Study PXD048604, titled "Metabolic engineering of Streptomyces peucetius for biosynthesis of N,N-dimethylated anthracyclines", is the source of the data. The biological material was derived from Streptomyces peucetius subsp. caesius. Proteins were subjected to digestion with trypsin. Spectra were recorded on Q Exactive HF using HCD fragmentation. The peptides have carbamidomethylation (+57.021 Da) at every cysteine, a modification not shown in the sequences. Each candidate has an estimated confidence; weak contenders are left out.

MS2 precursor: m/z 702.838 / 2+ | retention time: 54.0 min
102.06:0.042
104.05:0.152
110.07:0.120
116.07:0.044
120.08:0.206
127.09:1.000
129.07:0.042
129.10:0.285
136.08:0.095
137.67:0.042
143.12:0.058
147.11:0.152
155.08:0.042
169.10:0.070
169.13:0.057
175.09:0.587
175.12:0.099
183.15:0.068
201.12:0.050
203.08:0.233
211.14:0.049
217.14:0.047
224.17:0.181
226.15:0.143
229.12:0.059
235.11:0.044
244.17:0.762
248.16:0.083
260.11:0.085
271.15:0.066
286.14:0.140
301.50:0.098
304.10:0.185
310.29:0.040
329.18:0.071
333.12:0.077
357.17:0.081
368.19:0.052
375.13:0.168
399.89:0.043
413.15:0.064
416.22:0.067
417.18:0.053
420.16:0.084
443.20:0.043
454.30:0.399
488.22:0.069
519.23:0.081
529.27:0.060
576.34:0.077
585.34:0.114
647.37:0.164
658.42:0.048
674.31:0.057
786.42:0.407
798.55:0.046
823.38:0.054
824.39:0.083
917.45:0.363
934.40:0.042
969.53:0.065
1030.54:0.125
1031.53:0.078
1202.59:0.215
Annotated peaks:
147.11 → y1 +K
244.17 → y2 +P
454.30 → y4 +PL
585.34 → y5 +M
786.42 → y7 +SN
917.45 → y8 +M
1030.54 → y9 +L
1202.59 → y11 +GD
203.08 → b2 +AM
260.11 → b3 +G
375.13 → b4 +D
488.22 → b5 +L
129.10 → y1-H2O
226.15 → y2-H2O
175.09 → a2
183.15 → PL-CO internal
201.12 → DL-CO internal
211.14 → PL internal
229.12 → DL internal
286.14 → GDL internal
304.10 → MGD internal
333.12 → MSN internal
417.18 → MGDL internal
104.05 → Imm-M
Putative IDs:
  AMGDLMSNMPLPK | confident
Elemental formula: C59H101N15O18S3
Backbone bonds with an ion: 9 of 12
Observed mass: 1403.661 Da